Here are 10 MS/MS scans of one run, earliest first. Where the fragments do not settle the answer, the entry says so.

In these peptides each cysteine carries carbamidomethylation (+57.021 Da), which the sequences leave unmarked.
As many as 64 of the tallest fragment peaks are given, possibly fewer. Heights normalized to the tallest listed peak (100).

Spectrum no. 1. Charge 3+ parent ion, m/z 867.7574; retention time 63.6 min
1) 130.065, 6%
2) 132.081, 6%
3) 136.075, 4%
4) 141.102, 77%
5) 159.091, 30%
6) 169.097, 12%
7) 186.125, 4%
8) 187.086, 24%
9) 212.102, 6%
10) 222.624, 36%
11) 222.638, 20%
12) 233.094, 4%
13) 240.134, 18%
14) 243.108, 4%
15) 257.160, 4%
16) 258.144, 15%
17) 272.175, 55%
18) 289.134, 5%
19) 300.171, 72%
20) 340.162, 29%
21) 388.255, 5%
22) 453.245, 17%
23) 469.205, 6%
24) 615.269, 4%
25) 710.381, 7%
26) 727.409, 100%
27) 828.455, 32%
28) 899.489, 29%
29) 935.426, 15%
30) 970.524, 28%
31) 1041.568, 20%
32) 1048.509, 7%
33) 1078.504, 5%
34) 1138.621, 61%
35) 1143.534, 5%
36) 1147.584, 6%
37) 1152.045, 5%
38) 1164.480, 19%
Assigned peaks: 141.102 internal-PA-28 | 159.091 immonium W | 169.097 internal-PA | 212.102 internal-PN | 240.134 internal-PAA | 243.108 internal-NQ | 257.160 y2-18 | 258.144 y2-17 | 272.175 a2 | 300.171 b2 | 340.162 internal-NQP | 388.255 y3 | 453.245 internal-PNQI | 710.381 y6-17 | 727.409 y6 | 828.455 y7 | 899.489 y8 | 970.524 y9 | 1041.568 y10 | 1138.621 y11
Proposed sequence: IWFGTEDEKDNQPAAATPNQIQK
Posterior probability: 90%
Cleavages seen: 8 of 22 | Protein match: Tyrosyl-tRNA synthetase, cytoplasmic (KK1_021570, A0A151TLM3) | Species: Cajanus cajan | Observed mass: 2600.250 Da

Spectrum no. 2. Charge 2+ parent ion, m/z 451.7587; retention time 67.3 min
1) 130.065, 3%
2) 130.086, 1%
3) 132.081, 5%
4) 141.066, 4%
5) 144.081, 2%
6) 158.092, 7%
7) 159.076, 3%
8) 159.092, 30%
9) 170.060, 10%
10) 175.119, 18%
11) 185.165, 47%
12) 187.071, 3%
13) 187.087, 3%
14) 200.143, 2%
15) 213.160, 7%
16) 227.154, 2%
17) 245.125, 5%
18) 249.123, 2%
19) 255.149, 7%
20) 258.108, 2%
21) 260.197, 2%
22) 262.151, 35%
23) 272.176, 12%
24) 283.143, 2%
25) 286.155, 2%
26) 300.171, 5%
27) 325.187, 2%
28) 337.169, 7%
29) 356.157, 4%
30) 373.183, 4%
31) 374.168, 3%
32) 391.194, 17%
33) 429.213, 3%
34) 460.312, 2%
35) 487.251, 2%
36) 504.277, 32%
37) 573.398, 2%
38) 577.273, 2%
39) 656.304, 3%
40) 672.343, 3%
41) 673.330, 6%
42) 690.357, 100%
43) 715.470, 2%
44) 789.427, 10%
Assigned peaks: 158.092 y1-17 | 159.092 immonium W | 175.119 y1 | 185.165 a2 | 213.160 b2 | 245.125 y2-17 | 262.151 y2 | 272.176 internal-LW-28 | 300.171 internal-LW | 337.169 y5-17(2+) | 373.183 y3-18 | 374.168 y3-17 | 391.194 y3 | 429.213 internal-LWE | 577.273 y4 | 672.343 y5-18 | 673.330 y5-17 | 690.357 y5 | 789.427 y6
Proposed sequence: LVLWESR
Posterior probability: 99%
Cleavages seen: 6 of 6 | Protein match: Protein DETOXIFICATION (KK1_005940, A0A151U1Z5) | Species: Cajanus cajan | Observed mass: 901.503 Da
Apparently also in the isolation window: ADAALSLLK (2+, m/z 451.27): 187.071 b2 | 258.108 b3 | 260.197 y2 | 460.312 y4 | 573.398 y5 | 715.470 y7

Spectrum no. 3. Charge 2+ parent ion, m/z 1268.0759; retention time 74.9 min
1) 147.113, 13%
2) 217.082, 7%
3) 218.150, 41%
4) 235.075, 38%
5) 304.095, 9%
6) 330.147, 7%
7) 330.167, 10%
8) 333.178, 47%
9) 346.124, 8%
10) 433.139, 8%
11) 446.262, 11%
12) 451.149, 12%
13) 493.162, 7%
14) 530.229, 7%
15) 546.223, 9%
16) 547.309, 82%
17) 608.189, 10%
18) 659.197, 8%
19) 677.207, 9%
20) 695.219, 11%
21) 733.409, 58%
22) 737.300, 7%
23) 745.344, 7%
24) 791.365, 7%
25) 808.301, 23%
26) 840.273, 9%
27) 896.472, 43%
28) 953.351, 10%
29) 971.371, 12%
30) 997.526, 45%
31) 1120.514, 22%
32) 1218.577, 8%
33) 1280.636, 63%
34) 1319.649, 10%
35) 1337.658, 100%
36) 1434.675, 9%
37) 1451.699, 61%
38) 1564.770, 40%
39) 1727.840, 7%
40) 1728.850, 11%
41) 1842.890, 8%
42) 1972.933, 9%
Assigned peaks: 147.113 y1 | 217.082 internal-SE | 218.150 y2 | 235.075 internal-SM(+15.99) | 330.147 b3-18 | 330.167 internal-TLD | 333.178 y3 | 346.124 internal-SEE | 446.262 y4 | 451.149 internal-SM(+15.99)SE | 493.162 internal-M(+15.99)SEE | 546.223 b5-18 | 547.309 y5 | 733.409 y7 | 808.301 b7 | 896.472 y8 | 953.351 b8-18 | 971.371 b8 | 997.526 y9 | 1280.636 y12 | 1319.649 y13-18 | 1337.658 y13 | 1434.675 y14-17 | 1451.699 y14 | 1564.770 y15 | 1727.840 y16 | 1728.850 y16+i | 1842.890 y17
Proposed sequence: ISM(+15.99)SEEDYLNGPGETYSVTLDAK
Posterior probability: 99%
Cleavages seen: 14 of 22 | Protein match: Plastocyanin (KK1_019397, A0A151TCL1) | Species: Cajanus cajan | Observed mass: 2534.137 Da

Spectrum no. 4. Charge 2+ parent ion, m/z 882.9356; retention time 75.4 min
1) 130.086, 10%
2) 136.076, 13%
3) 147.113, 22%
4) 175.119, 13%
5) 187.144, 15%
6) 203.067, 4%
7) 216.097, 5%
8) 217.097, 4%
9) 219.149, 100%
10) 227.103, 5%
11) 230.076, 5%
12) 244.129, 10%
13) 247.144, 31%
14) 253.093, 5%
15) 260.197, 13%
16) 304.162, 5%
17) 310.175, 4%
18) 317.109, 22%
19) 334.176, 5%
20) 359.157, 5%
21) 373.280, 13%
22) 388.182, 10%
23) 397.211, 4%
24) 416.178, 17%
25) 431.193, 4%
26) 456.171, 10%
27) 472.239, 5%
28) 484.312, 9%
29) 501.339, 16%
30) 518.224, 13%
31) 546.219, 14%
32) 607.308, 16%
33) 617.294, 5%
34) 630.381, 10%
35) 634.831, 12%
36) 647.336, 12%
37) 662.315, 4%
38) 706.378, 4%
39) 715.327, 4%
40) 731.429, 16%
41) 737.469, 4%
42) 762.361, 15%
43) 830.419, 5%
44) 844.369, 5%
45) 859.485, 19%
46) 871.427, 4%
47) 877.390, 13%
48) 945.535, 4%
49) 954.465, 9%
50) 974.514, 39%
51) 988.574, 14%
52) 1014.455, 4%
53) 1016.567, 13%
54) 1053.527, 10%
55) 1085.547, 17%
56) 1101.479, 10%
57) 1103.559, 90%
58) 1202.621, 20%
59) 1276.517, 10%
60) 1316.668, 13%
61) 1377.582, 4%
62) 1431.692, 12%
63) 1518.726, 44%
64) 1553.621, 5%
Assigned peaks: 130.086 y1-17 | 147.113 y1 | 203.067 internal-SD | 219.149 a2 | 230.076 internal-DN | 247.144 b2 | 260.197 y2 | 317.109 internal-SDN | 334.176 b3 | 359.157 internal-QTE | 373.280 y3 | 416.178 internal-VSDN | 431.193 b4-18 | 472.239 internal-TEQL | 484.312 y4-17 | 501.339 y4 | 546.219 b5-17 | 630.381 y5 | 662.315 b6 | 731.429 y6 | 859.485 y7 | 974.514 y8 | 1085.547 y9-18 | 1103.559 y9 | 1202.621 y10 | 1316.668 y11 | 1431.692 y12 | 1518.726 y13
Proposed sequence: FVSDNVEDQTEQLLK
Posterior probability: 99%
Cleavages seen: 13 of 14 | Protein match: Ribonuclease UK114 family (KK1_006029, A0A151U2B8) | Species: Cajanus cajan | Observed mass: 1763.857 Da

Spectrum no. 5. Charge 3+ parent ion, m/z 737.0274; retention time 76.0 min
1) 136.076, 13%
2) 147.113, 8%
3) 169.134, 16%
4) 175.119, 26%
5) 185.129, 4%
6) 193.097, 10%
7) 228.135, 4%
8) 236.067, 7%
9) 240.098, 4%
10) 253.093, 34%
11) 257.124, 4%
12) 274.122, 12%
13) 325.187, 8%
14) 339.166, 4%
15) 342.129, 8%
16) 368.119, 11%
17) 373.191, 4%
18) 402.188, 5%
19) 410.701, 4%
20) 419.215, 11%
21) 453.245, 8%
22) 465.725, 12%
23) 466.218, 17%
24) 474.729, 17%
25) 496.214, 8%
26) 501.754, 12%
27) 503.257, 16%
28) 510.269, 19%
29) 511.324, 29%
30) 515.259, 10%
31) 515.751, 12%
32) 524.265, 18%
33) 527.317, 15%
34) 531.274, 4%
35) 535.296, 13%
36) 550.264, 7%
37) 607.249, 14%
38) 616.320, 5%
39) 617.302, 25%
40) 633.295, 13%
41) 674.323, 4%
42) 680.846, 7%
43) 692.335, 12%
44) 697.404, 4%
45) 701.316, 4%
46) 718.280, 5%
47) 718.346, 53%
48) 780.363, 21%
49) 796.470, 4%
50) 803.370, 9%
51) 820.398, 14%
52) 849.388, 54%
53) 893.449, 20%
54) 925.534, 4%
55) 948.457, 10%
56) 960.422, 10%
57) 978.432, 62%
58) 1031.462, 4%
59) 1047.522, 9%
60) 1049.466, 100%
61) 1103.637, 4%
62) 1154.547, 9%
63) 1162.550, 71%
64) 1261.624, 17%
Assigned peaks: 175.119 y1 | 185.129 internal-LA | 228.135 internal-VQ | 240.098 b4-17(2+) | 253.093 b2 | 257.124 internal-QQ | 325.187 internal-PVQ | 368.119 b3 | 402.188 b7-17(2+) | 410.701 b7(2+) | 453.245 internal-PVQQ | 465.725 b8-18(2+) | 466.218 b8-17(2+) | 474.729 b8(2+) | 496.214 b4 | 503.257 y5 | 515.259 b9-18(2+) | 515.751 b9-17(2+) | 524.265 b9(2+) | 616.320 b11(2+) | 617.302 y6 | 674.323 b6-18 | 680.846 b12(2+) | 692.335 b6 | 701.316 y7-17 | 718.346 y7 | 803.370 b7-17 | 820.398 b7 | 849.388 y8 | 948.457 b8 | 960.422 y9-18 | 978.432 y9 | 1031.462 y10-18 | 1047.522 b9 | 1049.466 y10 | 1162.550 y11 | 1261.624 y12
Proposed sequence: DHDKPVQQVLAEMTNGGVDR
Posterior probability: 65%
Lower-ranked matches: DHDKPVQQVIAEMTNGGVDR (30%)
Observed mass: 2208.060 Da

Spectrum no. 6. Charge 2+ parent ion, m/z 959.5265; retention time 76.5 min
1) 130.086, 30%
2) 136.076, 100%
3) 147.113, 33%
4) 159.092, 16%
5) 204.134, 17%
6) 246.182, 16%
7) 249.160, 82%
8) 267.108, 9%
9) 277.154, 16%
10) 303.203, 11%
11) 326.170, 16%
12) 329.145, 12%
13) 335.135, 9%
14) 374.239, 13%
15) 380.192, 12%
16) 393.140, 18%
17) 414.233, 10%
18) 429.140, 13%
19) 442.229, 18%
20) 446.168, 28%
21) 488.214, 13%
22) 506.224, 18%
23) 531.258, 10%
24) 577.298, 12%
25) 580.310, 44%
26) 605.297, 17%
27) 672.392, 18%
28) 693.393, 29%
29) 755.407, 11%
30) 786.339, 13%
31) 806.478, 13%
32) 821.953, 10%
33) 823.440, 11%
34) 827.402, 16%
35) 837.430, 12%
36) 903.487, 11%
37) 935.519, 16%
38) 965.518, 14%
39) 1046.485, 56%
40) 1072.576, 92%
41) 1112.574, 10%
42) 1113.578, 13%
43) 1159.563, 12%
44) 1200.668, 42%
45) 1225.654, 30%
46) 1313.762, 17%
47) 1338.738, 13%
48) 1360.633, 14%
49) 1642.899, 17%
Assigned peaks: 130.086 y1-17 | 136.076 immonium Y | 147.113 y1 | 246.182 y2 | 249.160 a2 | 267.108 internal-HE | 277.154 b2 | 329.145 internal-GGDV | 335.135 internal-GNY | 380.192 internal-HEI | 393.140 internal-YGGD | 488.214 b5-18 | 506.224 b5 | 577.298 a6 | 580.310 y5 | 605.297 b6 | 693.393 y6 | 755.407 b14(2+) | 806.478 y7 | 935.519 y8 | 965.518 b9-18 | 1072.576 y9 | 1112.574 b10 | 1113.578 b10+i | 1200.668 y10 | 1225.654 b11 | 1313.762 y11 | 1338.738 b12
Proposed sequence: LYGGDVLKHEILGNYVK
Posterior probability: 99%
Cleavages seen: 12 of 16 | Protein match: Glutamyl-tRNA(Gln) amidotransferase subunit A (KK1_007022, A0A151U4X2) | Species: Cajanus cajan | Observed mass: 1917.038 Da

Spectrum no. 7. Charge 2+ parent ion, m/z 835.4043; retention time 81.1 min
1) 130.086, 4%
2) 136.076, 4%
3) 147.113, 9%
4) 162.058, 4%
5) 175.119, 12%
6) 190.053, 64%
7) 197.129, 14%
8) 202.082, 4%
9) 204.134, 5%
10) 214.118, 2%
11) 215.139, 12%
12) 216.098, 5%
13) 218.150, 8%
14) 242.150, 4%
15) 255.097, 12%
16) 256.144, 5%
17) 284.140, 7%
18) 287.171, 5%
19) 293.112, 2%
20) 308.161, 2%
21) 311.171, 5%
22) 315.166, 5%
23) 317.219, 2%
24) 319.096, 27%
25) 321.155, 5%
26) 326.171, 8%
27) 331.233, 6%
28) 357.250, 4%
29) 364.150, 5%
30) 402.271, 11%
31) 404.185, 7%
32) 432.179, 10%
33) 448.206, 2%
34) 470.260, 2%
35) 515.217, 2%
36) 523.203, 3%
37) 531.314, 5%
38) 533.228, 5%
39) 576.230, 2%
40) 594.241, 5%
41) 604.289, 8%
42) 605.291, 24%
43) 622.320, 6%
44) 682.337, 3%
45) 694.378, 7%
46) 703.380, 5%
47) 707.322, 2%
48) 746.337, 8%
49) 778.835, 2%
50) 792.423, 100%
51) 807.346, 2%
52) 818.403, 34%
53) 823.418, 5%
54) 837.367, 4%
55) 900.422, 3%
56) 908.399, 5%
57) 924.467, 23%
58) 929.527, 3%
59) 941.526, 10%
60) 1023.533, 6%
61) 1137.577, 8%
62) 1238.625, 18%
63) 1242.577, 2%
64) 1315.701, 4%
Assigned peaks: 130.086 y1-17 | 136.076 immonium Y | 147.113 y1 | 162.058 a1 | 190.053 b1 | 197.129 internal-IT-18 | 214.118 internal-NV | 215.139 internal-IT | 216.098 internal-TN | 218.150 y2 | 255.097 b2-64 | 293.112 internal-EY | 315.166 internal-TNV | 319.096 b2 | 331.233 y3 | 364.150 internal-YEA | 402.271 y4 | 404.185 a3 | 432.179 b3 | 515.217 b4-18 | 523.203 internal-TEYE | 531.314 y5 | 533.228 b4 | 682.337 b6-64 | 694.378 y6 | 746.337 b6 | 823.418 y7 | 924.467 y8 | 1023.533 y9 | 1137.577 y10 | 1238.625 y11
Proposed sequence: (+42.01)-M(+15.99)EITNVTEYEAIAK
Posterior probability: 99%
Cleavages seen: 13 of 13 | Protein match: (S)-2-hydroxy-acid oxidase (KK1_014425, A0A151SW34) | Species: Cajanus cajan | Observed mass: 1668.794 Da

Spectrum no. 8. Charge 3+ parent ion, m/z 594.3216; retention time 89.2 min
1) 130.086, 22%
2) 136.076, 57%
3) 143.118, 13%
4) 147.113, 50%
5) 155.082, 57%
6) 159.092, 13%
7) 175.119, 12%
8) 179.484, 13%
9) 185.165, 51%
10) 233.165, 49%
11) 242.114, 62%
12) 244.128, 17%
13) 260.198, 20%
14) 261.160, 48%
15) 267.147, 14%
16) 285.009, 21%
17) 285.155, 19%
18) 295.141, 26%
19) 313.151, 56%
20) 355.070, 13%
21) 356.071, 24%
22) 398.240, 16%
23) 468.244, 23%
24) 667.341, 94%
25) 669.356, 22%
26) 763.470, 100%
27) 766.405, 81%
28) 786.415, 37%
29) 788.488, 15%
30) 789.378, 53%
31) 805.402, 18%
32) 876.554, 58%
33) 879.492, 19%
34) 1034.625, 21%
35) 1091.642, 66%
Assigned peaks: 130.086 y1-17 | 136.076 immonium Y | 147.113 y1 | 233.165 a2 | 261.160 b2 | 468.244 y4 | 667.341 y6 | 766.405 y7 | 789.378 b8 | 879.492 y8
Proposed sequence: LFVADGGELLVAQSYAK
Posterior probability: 90%
Cleavages seen: 7 of 16 | Protein match: Aspartate aminotransferase (KK1_011411, A0A151TDQ6) | Species: Cajanus cajan | Observed mass: 1779.943 Da

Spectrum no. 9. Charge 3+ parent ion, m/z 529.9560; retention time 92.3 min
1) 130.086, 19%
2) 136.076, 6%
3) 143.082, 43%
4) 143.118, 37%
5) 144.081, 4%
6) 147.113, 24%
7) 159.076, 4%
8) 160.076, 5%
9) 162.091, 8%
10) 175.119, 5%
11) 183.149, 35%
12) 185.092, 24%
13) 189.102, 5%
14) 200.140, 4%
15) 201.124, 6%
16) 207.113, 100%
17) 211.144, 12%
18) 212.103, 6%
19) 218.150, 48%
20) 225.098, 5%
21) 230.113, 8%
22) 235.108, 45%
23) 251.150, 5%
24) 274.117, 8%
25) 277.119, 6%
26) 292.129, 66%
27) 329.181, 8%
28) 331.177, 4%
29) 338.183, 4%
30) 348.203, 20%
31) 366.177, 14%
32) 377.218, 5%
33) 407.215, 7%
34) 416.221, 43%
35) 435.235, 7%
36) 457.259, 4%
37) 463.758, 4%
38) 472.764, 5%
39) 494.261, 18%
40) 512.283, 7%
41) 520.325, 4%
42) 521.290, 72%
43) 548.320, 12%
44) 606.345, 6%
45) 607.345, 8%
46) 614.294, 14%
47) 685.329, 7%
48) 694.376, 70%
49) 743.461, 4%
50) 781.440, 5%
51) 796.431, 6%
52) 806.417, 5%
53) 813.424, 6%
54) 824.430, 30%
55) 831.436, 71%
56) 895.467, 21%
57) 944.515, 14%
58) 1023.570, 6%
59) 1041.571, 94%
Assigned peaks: 130.086 y1-17 | 143.082 b2 | 147.113 y1 | 159.076 internal-AS | 183.149 internal-IP-28 | 200.140 y2-18 | 201.124 y2-17 | 207.113 internal-SF-28 | 211.144 internal-IP | 212.103 b3-18 | 218.150 y2 | 225.098 internal-HS | 230.113 b3 | 235.108 internal-SF | 251.150 internal-LH | 274.117 internal-SFG-18 | 277.119 internal-FE | 292.129 internal-SFG | 329.181 y3-18 | 338.183 internal-LHS | 348.203 internal-PLH | 407.215 y7-18(2+) | 416.221 y7(2+) | 435.235 internal-PLHS | 463.758 y8-18(2+) | 472.764 y8(2+) | 494.261 y4 | 512.283 y9-18(2+) | 521.290 y9(2+) | 548.320 internal-PLHSL | 606.345 y11(2+) | 607.345 y5 | 694.376 y6 | 813.424 y7-18 | 831.436 y7 | 944.515 y8 | 1023.570 y9-18 | 1041.571 y9
Proposed sequence: AASFGIPLHSLFEAK
Posterior probability: 99%
Cleavages seen: 11 of 14 | Protein match: SUMO-activating enzyme subunit (KK1_036923, A0A151RGP3) | Species: Cajanus cajan | Observed mass: 1586.846 Da

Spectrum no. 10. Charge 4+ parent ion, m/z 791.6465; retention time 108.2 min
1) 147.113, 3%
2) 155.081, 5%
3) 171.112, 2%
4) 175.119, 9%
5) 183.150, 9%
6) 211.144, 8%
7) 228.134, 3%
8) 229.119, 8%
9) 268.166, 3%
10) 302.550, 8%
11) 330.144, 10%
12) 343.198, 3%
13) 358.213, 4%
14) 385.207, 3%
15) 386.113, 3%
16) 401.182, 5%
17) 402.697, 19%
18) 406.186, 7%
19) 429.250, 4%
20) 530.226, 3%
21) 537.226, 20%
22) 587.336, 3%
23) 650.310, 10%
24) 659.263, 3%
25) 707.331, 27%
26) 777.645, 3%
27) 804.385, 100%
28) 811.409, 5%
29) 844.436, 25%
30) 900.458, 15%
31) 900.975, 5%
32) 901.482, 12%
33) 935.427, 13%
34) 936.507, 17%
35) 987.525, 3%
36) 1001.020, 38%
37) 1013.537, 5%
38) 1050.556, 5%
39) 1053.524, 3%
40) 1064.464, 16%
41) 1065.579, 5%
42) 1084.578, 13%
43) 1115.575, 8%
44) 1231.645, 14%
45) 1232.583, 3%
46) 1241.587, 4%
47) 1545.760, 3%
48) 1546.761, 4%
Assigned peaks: 155.081 internal-PG | 171.112 internal-GL | 175.119 y1 | 211.144 b2-17 | 229.119 internal-DI | 268.166 internal-PGL | 343.198 b3 | 402.697 y7(2+) | 406.186 y3 | 537.226 y4 | 650.310 y5 | 707.331 y6 | 804.385 y7 | 844.436 b15(2+) | 900.975 b16(2+) | 935.427 y8 | 936.507 b17(2+) | 1001.020 b18(2+) | 1050.556 b19(2+) | 1064.464 y9
Proposed sequence: VKDISQADFGRLELDLAEVEMPGLMACR
Posterior probability: 90%
Cleavages seen: 13 of 27 | Protein match: adenosylhomocysteinase (KK1_001071, A0A151SJG3) | Species: Cajanus cajan | Observed mass: 3162.557 Da

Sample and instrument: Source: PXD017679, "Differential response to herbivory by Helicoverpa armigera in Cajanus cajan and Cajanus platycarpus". The analysed material came from Cajanus cajan. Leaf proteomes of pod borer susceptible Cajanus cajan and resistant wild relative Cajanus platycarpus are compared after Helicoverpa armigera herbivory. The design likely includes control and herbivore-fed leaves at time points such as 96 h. Experimental condition: material: leaf. Peptides were produced with trypsin as the protease. Instrument of acquisition: Q Exactive HF.